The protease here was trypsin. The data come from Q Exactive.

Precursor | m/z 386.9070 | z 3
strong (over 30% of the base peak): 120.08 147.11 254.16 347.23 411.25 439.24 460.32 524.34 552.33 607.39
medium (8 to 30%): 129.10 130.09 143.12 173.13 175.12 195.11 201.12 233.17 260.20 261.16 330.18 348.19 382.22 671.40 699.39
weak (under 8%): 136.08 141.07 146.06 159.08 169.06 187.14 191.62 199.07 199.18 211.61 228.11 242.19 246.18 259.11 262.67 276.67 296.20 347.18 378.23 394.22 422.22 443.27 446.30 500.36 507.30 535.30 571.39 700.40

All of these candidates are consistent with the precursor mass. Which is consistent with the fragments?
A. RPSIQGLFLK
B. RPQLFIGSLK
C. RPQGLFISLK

C fits best. Matched b and y ions: 3 for A, 7 for B and 12 for C.

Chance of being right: 99%
Assignments:
  147.11 y1
  260.20 y2
  347.23 y3
  460.32 y4
  607.39 y5
  254.16 b2
  382.22 b3
  191.62 b3^2+
  439.24 b4
  552.33 b5
  276.67 b5^2+
  699.39 b6
  129.10 y1-18
  130.09 y1-17
  242.19 y2-18
  422.22 b4-17
  211.61 b4-17^2+
  535.30 b5-17
  411.25 a4
  524.34 a5
  671.40 a6
  173.13 internal IS-28
  201.12 internal IS
  233.17 internal LF-28
  261.16 internal LF
  330.18 internal FIS-18
  348.19 internal FIS
  120.08 immonium F